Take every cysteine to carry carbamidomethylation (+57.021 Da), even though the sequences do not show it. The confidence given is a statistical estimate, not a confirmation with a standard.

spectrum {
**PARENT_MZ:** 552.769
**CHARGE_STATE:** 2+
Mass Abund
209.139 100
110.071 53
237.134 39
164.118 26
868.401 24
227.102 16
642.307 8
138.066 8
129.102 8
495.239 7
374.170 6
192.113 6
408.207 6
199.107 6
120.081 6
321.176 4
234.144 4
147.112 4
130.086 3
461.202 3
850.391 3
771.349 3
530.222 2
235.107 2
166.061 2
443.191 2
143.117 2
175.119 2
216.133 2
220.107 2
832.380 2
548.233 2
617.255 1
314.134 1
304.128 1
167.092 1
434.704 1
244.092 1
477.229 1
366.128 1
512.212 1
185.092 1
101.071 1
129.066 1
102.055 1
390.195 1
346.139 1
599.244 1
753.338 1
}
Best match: HVPEFSSSSK, probability 0.99
Modifications: none
Calculated mass: 1103.5247 Da
Explained intensity: 82%
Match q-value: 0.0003
Termini: one end was not made by the enzyme
Order taken from the database: H1-V2
Assignments:
E immonium: 102.055
H immonium: 110.071
F immonium: 120.081
y1-18: 129.102
y1-17: 130.086
y1: 147.112
internal PE-28: 199.107
a2: 209.139
y2-18: 216.133
internal PE: 227.102
y2: 234.144
internal FS: 235.107
b2: 237.134
y3: 321.176
internal PEF: 374.170
y4-18: 390.195
y4: 408.207
y8^2: 434.704
internal PEFS: 461.202
y5-18: 477.229
y5: 495.239
internal PEFSS: 548.233
y6: 642.307
y7-18: 753.338
y7: 771.349
y8-18: 850.391
y8: 868.401

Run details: Sample organism: Rattus norvegicus. Sample details: method: nanoLC-MS/MS, data-dependent acquisition, label-free. Proteins were cut into peptides with trypsin.